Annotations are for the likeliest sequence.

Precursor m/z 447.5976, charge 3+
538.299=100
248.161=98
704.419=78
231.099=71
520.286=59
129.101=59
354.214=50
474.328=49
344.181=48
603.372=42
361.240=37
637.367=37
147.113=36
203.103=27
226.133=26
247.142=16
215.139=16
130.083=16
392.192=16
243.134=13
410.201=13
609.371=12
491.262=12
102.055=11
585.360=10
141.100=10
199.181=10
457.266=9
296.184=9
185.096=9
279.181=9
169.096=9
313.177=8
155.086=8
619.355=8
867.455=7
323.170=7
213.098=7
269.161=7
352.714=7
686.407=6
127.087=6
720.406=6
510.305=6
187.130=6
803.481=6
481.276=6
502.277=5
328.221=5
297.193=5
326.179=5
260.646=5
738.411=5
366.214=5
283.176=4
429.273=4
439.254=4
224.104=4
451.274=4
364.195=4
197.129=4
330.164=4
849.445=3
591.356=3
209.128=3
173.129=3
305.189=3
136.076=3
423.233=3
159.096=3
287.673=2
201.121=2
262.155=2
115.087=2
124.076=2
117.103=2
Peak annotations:
* 147.11 = y1
* 248.16 = y2
* 474.33 = y4
* 603.37 = y5
* 704.42 = y6
* 352.71 = y6++
* 803.48 = y7
* 297.19 = b3
* 354.21 = b4
* 538.30 = b6
* 637.37 = b7
* 738.41 = b8
* 867.46 = b9
* 129.10 = y1-H2O
* 585.36 = y5-H2O
* 686.41 = y6-H2O
* 209.13 = b2-NH3
* 279.18 = b3-H2O
* 169.10 = b4-NH3++
* 520.29 = b6-H2O
* 260.65 = b6-H2O++
* 619.36 = b7-H2O
* 720.41 = b8-H2O
* 849.45 = b9-H2O
* 510.31 = a6
* 609.37 = a7
* 197.13 = internal-IT-H2O
* 203.10 = internal-TE-CO
* 215.14 = internal-IT
* 231.10 = internal-TE
* 243.13 = internal-EL
* 323.17 = internal-PAGP
* 328.22 = internal-LIT
* 330.16 = internal-VTE
* 344.18 = internal-TEL
* 410.20 = internal-PAGPS
* 457.27 = internal-TELI
* 102.06 = Imm-E
Call: KPAGPSVTELITK
Probability correct: 0.99
Not ruled out: none in contention
Modified residues: none | Calculated monoisotopic mass: 1339.7711 Da | Precursor mass error: -0.1 ppm | Explained intensity: 77% | Bond coverage: 8 of 12 | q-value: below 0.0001 | Precursor neutral mass: 1339.771 Da

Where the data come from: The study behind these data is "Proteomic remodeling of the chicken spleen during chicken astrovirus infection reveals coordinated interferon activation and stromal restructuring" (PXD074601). Source species: Gallus gallus. Sample conditions: strain: specific-pathogen-free White Leghorn; material: spleen; time: 4 days post-infection. The protease here was trypsin. Which instrument? Q Exactive.